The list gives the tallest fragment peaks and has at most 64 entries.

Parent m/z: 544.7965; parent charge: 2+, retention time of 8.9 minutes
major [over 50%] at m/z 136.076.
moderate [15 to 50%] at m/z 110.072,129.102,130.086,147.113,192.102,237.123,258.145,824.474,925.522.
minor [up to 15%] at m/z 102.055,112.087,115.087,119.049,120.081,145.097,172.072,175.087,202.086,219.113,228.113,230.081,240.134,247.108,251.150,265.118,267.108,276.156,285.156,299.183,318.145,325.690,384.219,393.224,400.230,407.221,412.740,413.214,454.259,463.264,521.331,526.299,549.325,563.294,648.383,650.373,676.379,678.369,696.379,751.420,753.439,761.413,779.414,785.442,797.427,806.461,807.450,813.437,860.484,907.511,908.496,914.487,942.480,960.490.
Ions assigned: immonium E = 102.055 | immonium H = 110.072 | immonium R-NH3 = 112.087 | y1-H2O+ = 129.102 | y1-NH3+ = 130.086 | immonium Y = 136.076 | y1+ = 147.113 | a2+ = 237.123 | b2-H2O+ = 247.108 | int. LH = 251.150 | y2-H2O+ = 258.145 | b2+ = 265.118 | int. HE = 267.108 | y2+ = 276.156 | int. AAR = 299.183 | b3-H2O+ = 318.145 | int. TAAR = 400.230 | b7++ = 407.221 | y7++ = 412.740 | y3+ = 413.214 | y8-H2O++ = 454.259 | y8++ = 463.264 | y4+ = 526.299 | b5+ = 563.294 | a6+ = 648.383 | b6+ = 676.379 | y6+ = 753.439 | a7+ = 785.442 | y7-H2O+ = 806.461 | y7-NH3+ = 807.450 | b7+ = 813.437 | y7+ = 824.474 | y8-H2O+ = 907.511 | y8-NH3+ = 908.496 | a8+ = 914.487 | y8+ = 925.522 | b8+ = 942.480
Rank 1: YTAARLHEK
Confidence: 99%
Monoisotopic mass: 1087.5774 Da
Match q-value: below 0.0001
Organism: Mus musculus
Measured neutral mass: 1087.578 Da

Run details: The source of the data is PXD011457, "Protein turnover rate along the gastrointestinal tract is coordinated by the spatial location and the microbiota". The sample is from Mus musculus. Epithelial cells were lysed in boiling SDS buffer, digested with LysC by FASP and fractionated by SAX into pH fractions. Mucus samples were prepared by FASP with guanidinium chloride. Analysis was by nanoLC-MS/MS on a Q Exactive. Recorded for this sample: fraction: SAX fraction pH 11. Which fragmentation method? HCD.